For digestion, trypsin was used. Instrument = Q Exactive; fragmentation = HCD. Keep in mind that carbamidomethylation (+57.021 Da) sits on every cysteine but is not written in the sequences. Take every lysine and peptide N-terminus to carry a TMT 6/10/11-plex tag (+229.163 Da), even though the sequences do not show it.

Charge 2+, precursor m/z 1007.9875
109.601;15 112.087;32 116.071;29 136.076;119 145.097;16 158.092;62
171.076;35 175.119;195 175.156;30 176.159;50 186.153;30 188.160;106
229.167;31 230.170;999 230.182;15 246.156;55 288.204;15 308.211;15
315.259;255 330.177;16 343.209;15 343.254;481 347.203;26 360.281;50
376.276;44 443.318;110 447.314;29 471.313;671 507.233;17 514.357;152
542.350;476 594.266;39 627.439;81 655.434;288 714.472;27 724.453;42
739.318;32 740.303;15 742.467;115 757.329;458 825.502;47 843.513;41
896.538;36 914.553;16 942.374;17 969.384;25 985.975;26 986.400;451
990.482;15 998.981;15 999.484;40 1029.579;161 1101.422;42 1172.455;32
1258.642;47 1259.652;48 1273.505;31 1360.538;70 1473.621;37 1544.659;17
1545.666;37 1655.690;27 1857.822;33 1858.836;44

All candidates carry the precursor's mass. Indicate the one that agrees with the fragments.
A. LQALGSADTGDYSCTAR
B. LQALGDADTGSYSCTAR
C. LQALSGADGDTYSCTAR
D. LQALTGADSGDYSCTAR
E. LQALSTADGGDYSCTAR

E = LQALSTADGGDYSCTAR. Match counts for b and y ions: 14 for A, 14 for B, 16 for C, 14 for D and 22 for E.

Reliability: near certain
Explained peaks:
112.087 → imm. R-NH3
136.076 → imm. Y
158.092 → y1-NH3
175.119 → y1
230.170 → cleaved tag
246.156 → y2
315.259 → a1
330.177 → y3-NH3
343.254 → b1
347.203 → y3
443.318 → a2
471.313 → b2
507.233 → y4
514.357 → a3
542.350 → b3
594.266 → y5
627.439 → a4
655.434 → b4
714.472 → a5
724.453 → b5-H2O
739.318 → y6-H2O
740.303 → y6-NH3
742.467 → b5
757.329 → y6
825.502 → b6-H2O
843.513 → b6
896.538 → b7-H2O
914.553 → b7
969.384 → y9-NH3
986.400 → y9
998.981 → precursor-H2O++
999.484 → precursor-NH3++
1029.579 → b8
1101.422 → y10
1172.455 → y11
1258.642 → b11
1259.652 → b11 M+1
1273.505 → y12
1360.538 → y13
1473.621 → y14
1544.659 → y15
1655.690 → y16-NH3